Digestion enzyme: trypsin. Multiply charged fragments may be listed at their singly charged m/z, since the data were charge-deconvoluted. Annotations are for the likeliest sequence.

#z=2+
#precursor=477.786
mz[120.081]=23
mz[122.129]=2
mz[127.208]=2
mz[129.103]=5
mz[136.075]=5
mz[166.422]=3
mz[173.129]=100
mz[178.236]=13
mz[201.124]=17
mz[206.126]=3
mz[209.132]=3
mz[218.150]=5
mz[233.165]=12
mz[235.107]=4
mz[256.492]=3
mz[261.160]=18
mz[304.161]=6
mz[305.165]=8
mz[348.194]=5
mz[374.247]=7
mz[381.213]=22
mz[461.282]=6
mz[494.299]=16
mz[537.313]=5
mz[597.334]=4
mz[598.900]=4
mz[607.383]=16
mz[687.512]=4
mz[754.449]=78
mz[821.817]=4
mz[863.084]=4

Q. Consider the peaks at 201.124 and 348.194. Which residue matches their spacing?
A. Measured gap 147.070 versus residue mass 147.068: a match to phenylalanine (F).

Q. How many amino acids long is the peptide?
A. Length: 8 residues.

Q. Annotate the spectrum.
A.
| m/z | ion |
|---|---|
| 218.150 | y2+ |
| 381.213 | y3+ |
| 494.299 | y4+ |
| 607.383 | y5+ |
| 754.449 | y6+ |
| 201.124 | b2+ |
| 348.194 | b3+ |
| 461.282 | b4+ |
| 129.103 | y1-H2O+ |
| 173.129 | a2+ |
| 233.165 | internal IF-CO |
| 235.107 | internal YA |
| 261.160 | internal IF |
| 374.247 | internal IFL |
| 537.313 | internal FLLY |
| 120.081 | imm(F) |
| 136.075 | imm(Y) |

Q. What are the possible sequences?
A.
#1 SIFLLYAK, 99%

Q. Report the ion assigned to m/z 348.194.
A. Identity of m/z 348.194: b3+ - the first 3 residues (SIF), charge 1+.